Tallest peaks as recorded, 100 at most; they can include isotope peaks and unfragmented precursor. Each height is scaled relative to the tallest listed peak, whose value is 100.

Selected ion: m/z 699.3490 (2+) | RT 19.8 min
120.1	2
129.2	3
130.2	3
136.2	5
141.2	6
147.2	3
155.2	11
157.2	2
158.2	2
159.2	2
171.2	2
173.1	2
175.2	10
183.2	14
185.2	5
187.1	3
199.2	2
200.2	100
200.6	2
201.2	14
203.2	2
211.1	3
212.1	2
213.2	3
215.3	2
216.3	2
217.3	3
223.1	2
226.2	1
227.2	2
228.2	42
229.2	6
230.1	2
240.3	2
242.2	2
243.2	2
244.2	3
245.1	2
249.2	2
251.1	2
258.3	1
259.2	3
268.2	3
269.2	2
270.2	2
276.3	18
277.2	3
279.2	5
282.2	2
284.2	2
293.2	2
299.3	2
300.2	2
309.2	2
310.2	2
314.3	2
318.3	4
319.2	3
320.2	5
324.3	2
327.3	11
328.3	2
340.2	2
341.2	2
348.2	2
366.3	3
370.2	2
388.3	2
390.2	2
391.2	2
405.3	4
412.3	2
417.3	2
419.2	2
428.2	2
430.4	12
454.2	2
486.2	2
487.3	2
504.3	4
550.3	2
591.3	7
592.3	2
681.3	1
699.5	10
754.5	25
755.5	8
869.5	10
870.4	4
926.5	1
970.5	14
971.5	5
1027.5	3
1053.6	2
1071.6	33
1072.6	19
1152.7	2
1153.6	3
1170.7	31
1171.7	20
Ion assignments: 175.2 y1 +R, 276.3 y2 +T, 405.3 y3 +E, 504.3 y4 +V, 591.3 y5 +S, 754.5 y6 +Y, 869.5 y7 +D, 970.5 y8 +T, 1071.6 y9 +T, 1170.7 y10 +V, 228.2 b2 +NI, 327.3 b3 +V, 157.2 y1-H2O, 259.2 y2-NH3, 1053.6 y9-H2O, 1152.7 y10-H2O, 1153.6 y10-NH3, 211.1 b2-NH3, 309.2 b3-H2O, 200.2 a2, 299.3 a3, 136.2 immonium Y, 592.3 y5 isotope, 755.5 y6 isotope, 870.4 y7 isotope, 971.5 y8 isotope, 1072.6 y9 isotope, 1171.7 y10 isotope
Likeliest peptide: NIVTTDYSVETR 99%
PTMs: none | Precursor mass error: +0.0 ppm | Share of listed intensity explained: 65% | Backbone bonds with an ion: 10 of 11 | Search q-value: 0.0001 | Source protein: Twinfilin (410169, A0A7M7M0U8) | Protein positions: 161-172 | Precursor neutral mass: 1396.683 Da

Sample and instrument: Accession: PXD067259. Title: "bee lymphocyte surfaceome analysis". Species of origin: Apis mellifera. The sample: material: hemocytes; extract: cell-surface tryptic shaving peptides. The proteins were cleaved with trypsin. MS/MS on Orbitrap Exploris 240, fragmentation by HCD. The fragment scans are low resolution (about ±0.5 m/z).